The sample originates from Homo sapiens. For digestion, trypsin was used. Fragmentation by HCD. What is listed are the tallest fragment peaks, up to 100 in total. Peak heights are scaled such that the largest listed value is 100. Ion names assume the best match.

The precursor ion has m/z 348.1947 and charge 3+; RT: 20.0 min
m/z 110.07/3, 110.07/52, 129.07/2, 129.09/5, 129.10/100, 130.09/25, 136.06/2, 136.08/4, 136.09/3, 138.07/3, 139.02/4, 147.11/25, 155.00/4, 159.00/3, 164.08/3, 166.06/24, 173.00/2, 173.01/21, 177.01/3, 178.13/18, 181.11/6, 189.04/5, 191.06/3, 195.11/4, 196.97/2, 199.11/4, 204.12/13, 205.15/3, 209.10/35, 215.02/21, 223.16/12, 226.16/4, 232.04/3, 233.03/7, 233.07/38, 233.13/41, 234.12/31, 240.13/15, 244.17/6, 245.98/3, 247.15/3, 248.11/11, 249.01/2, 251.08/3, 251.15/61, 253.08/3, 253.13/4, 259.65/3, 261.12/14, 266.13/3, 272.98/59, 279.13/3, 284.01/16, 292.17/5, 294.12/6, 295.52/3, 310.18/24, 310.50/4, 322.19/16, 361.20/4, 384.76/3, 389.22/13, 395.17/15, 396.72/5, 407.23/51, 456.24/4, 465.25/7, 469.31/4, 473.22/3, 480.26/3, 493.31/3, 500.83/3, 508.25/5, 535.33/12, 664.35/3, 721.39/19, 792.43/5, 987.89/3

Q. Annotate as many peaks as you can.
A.
110.07 → Imm-H
129.10 → y1-H2O
130.09 → y1-NH3
136.08 → Imm-Y
147.11 → y1
204.12 → y3(2+)
223.16 → a2
251.15 → b2
259.65 → y4-NH3(2+)
266.13 → internal-HAG
292.17 → y2-H2O
310.18 → y2
310.50 → y8(3+)
322.19 → b3
361.20 → y6(2+)
389.22 → y3-H2O
395.17 → internal-HAGE
396.72 → y7(2+)
407.23 → y3
456.24 → y8-H2O(2+)
465.25 → y8(2+)
480.26 → a5
508.25 → b5
535.33 → y4
721.39 → y6
792.43 → y7

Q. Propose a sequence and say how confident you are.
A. LHAGEKPYK - highly likely; else IHAGEKPYK - less likely